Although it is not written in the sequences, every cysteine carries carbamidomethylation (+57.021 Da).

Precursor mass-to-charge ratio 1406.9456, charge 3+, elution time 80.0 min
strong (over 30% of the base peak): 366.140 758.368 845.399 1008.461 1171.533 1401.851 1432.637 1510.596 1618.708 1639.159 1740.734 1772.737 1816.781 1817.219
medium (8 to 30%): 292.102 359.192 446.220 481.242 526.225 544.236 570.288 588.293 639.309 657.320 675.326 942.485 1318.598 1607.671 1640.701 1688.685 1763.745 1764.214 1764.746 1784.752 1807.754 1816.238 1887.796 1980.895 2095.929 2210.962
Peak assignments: b4 359.19; b5 446.22; b7-18 570.29; b7 588.29; b8-18 657.32; b8 675.33; y7 758.37; y8 845.40; b11 942.49; y9 1008.46; y10 1171.53; y11 1318.60; y12 1432.64; y25(2+) 1510.60; y13 1618.71; y28(2+) 1639.16; y29(2+) 1688.69; y31-64(2+) 1740.73; y31-18(2+) 1763.75; y31-17(2+) 1764.21; b19 1764.75; y31(2+) 1772.74; y32-17(2+) 1807.75; y32(2+) 1816.24; y15-17 1816.78; y16 1980.90; y17 2095.93; y18 2210.96
Ranked matches:
* GISTSAASPAVGTVGM[Oxidation]DMDEDDDFSKWNFYYSPQSSPDK, probability 50%
* GISTSAASPAVGTVGMDM[Oxidation]DEDDDFSKWNFYYSPQSSPDK, probability 40%
These differ only in where the modification sits.
Source protein: Apolipoprotein B-100 (APOB, P04114)
Organism: Homo sapiens
Measured neutral mass: 4217.815 Da

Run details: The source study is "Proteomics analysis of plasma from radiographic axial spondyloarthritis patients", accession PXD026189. The sample is from Homo sapiens. Sample details: material: depleted plasma; treatment: adalimumab; clinical group: axial spondyloarthritis, non-responder. Digested with trypsin. Mass spectrometer: Q Exactive HF.